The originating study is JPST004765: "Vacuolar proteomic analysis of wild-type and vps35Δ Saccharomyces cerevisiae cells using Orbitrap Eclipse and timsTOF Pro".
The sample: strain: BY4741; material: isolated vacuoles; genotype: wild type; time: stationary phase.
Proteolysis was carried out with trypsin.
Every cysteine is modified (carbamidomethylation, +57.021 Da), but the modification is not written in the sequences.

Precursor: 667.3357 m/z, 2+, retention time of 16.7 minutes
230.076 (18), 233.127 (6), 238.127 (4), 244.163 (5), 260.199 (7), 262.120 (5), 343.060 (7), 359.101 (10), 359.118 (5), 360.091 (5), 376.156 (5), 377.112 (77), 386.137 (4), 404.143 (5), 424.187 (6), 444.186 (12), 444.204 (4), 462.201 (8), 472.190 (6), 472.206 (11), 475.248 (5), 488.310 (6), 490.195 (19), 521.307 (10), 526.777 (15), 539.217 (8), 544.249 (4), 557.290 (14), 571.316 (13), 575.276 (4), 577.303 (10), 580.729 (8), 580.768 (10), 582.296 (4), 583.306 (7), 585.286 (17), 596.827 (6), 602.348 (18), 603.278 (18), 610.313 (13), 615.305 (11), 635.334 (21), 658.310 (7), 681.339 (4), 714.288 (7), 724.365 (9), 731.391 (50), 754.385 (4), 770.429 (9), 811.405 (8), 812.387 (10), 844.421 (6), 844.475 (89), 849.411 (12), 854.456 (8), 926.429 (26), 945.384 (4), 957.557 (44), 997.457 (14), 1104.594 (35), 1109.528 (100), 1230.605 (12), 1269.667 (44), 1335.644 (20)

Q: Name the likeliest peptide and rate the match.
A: NDM(+15.99)ILENDIIK
P(correct): 0.99

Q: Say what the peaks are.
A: 844.48 [y_7] | 377.11 [b_3] | 731.39 [y_6] | 957.56 [y_8] | 1104.59 [y_9] | 635.33 [parent-CH4SO(2+)] | 490.20 [b_4] | 602.35 [y_5] | 230.08 [b_2] | 603.28 [b_5] | 610.31 [y_10(2+)] | 359.10 [b_3-H2O] | 462.20 [a_4] | 260.20 [y_2] | 488.31 [y_4] | 359.12 [int. END]

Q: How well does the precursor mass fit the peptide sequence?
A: The error is -2.0 ppm relative to the theoretical m/z of 667.3370.

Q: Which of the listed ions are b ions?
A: b2, b3, b4 and b5.

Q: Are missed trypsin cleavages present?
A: The peptide contains none.

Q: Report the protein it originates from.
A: Vacuolar membrane protein PEP3 (PEP3, P27801), residues 642 to 652.